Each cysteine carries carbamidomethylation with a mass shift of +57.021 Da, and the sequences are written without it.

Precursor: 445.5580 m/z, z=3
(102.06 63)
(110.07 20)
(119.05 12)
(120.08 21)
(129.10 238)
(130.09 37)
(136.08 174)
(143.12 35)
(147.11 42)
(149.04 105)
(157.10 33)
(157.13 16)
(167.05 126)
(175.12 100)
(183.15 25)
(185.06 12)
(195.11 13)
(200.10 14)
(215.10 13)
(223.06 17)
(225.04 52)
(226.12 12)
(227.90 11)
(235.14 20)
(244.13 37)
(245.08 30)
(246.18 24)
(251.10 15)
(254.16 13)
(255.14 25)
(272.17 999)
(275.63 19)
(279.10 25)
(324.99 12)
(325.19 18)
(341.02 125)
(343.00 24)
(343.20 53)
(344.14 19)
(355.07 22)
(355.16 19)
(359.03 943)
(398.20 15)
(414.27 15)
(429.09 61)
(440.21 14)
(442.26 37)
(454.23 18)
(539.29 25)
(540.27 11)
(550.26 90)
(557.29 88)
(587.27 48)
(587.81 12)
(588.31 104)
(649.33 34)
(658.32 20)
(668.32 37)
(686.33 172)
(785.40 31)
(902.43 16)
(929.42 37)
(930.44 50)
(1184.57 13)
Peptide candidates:
  KDVVDEVYDPR | 99%
Calculated monoisotopic mass: 1333.6514 Da
Backbone bonds with an ion: 8 of 10
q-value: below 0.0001
Protein match: Transcription termination/antitermination protein NusA (nusA, A0ABM5LWM3)
Organism: Bacillus atrophaeus
Precursor neutral mass: 1333.652 Da
Ions assigned: Imm-E 102.06, Imm-Y 136.08, y1 175.12, int DV 215.10, b2-H2O 226.12, b2 244.13, int DE 245.08, int YD-CO 251.10, y2-H2O 254.16, y2-NH3 255.14, y2 272.17, y4++ 275.63, int YD 279.10, b3-H2O 325.19, b3 343.20, int VDE 344.14, a4 414.27, b4 442.26, y4 550.26, b5 557.29, y5 649.33, b6-H2O 668.32, b6 686.33, b7 785.40

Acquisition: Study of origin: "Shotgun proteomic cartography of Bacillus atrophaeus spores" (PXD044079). The biological source of the sample is Bacillus atrophaeus ATCC 9372. Recorded for this sample: strain: ATCC 9372; material: spores; extract: SDS-PAGE single band, trypsin digest. Protease for the digest: trypsin. The instrument was Q Exactive HF.